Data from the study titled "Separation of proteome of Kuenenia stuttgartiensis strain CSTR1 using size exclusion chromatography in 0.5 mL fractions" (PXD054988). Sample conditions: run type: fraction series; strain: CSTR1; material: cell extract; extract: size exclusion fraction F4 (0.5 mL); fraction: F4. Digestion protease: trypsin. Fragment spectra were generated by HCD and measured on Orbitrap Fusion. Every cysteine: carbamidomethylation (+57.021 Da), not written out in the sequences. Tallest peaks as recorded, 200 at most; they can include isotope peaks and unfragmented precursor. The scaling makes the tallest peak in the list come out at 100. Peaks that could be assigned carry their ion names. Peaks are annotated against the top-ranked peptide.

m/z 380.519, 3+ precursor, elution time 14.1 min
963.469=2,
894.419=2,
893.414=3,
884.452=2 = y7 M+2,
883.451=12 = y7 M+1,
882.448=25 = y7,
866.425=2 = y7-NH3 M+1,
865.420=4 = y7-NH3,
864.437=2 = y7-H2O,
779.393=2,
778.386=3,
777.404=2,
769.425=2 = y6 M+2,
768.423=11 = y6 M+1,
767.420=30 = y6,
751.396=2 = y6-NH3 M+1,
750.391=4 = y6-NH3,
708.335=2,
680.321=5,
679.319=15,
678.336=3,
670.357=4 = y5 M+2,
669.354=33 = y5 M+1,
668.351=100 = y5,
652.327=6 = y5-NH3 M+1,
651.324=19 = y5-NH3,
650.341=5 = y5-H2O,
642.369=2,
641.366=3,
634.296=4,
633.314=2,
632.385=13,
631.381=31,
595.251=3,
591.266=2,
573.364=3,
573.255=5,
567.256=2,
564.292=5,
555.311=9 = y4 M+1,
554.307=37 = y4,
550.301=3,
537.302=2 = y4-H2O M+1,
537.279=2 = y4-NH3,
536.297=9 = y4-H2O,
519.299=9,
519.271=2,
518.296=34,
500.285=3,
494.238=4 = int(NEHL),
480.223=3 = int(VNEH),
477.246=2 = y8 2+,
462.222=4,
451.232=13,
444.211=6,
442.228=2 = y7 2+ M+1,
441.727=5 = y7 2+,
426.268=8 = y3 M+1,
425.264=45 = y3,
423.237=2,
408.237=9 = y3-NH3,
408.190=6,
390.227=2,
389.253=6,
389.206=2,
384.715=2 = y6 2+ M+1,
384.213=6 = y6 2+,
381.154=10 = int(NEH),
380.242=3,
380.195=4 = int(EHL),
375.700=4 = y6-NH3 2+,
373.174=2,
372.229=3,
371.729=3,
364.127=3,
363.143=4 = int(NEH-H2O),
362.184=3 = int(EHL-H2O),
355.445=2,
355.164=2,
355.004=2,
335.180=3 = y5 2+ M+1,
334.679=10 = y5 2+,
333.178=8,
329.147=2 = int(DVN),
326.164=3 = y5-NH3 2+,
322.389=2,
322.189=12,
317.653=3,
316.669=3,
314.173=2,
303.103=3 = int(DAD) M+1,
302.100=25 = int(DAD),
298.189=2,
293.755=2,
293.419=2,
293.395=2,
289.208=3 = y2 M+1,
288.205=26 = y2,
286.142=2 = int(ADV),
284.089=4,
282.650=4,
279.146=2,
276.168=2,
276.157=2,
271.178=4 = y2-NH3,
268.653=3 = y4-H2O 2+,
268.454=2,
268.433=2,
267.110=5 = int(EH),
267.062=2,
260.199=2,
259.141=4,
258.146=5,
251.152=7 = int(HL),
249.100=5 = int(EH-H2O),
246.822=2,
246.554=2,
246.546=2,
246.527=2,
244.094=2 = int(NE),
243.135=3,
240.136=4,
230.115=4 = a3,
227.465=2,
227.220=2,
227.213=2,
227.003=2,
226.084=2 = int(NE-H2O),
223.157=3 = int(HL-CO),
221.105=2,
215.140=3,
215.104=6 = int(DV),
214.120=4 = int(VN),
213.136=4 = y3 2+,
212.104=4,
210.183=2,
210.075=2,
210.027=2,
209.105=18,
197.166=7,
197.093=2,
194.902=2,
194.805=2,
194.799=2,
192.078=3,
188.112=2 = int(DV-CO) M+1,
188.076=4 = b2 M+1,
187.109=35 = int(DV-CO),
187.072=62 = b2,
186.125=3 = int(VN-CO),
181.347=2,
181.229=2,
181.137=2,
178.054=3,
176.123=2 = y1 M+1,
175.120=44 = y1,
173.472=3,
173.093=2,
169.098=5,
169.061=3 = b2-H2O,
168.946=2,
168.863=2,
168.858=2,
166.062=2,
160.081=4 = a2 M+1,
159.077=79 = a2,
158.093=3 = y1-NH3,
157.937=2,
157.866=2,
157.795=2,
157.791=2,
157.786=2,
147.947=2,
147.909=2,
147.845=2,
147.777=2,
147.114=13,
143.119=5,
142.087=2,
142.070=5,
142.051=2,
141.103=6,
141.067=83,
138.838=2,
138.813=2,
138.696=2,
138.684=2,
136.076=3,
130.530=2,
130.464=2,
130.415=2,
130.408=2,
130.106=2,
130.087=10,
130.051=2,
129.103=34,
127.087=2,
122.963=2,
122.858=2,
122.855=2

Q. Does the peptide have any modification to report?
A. Modifications to report: none.

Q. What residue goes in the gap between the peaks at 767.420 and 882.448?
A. Difference 115.028, in line with aspartate (D) (residue mass 115.027).

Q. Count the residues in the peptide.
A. Residues: 10.

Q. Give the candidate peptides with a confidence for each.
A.
1. ADADVNEHLR - 99%

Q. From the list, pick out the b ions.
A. b2.

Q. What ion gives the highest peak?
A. At m/z 668.351: y5, corresponding to the last 5 residues (NEHLR), charge 1+.